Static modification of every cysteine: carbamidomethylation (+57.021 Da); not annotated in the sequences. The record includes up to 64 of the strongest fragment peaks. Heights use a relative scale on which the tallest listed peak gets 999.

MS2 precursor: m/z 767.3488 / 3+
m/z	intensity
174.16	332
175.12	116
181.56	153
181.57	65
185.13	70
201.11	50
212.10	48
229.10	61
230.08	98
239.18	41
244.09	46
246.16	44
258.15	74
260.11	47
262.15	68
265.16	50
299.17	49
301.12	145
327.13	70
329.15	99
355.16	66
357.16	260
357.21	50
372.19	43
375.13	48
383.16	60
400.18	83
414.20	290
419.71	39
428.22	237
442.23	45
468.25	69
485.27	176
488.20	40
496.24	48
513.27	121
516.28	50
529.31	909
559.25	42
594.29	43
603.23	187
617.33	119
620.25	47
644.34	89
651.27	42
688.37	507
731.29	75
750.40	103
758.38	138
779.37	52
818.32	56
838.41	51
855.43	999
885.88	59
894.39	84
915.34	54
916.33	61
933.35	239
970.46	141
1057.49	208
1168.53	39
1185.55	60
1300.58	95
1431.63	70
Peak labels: y1 at 175.12, y2 at 262.15, y4 at 529.31, y4²⁺ at 265.16, y5 at 644.34, y6 at 758.38, y7 at 855.43, y7²⁺ at 428.22, y8 at 970.46, y9 at 1057.49, y10 at 1185.55, y11 at 1300.58, y12 at 1431.63, y15²⁺ at 894.39, b2 at 185.13, b3 at 299.17, b4 at 414.20, b5 at 513.27, y7-NH3 at 838.41, y7-NH3²⁺ at 419.71, y10-NH3 at 1168.53, y15-NH3²⁺ at 885.88, b5-NH3 at 496.24, a5 at 485.27, int. PM-CO at 201.11, int. PN at 212.10, int. PM at 229.10, int. ND at 230.08, int. DQ at 244.09, int. K[Acetyl]S at 258.15, int. MQ at 260.11, int. AND at 301.12, int. DPN at 327.13, int. NDV at 329.15, int. PMQ at 357.16, int. QMD at 375.13, int. ANDV at 400.18, int. PMQM at 488.20, int. PNDPK[Acetyl] at 594.29, int. PMQMD at 603.23, int. PMQMDQ at 731.29
Peptide call: LANDVPMQMDQSDPNDPK[Acetyl]SR
Posterior probability: 0.99
Other contenders: n/a
Elemental formula: C93H150N28O36S2
Theoretical neutral mass: 2299.0209 Da
Error: +1.6 ppm
Explained intensity: 71%
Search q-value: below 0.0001
Species: Saccharomyces cerevisiae
Stretches of unproven order: L1-A2, P6-Q8, P17-K18

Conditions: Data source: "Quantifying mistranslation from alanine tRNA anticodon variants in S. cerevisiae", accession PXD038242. The sample comes from Saccharomyces cerevisiae. Conditions of this sample: material: cells; medium: medium lacking leucine and uracil. The digesting enzyme was trypsin. The instrument was Orbitrap Eclipse, and the fragmentation method was HCD.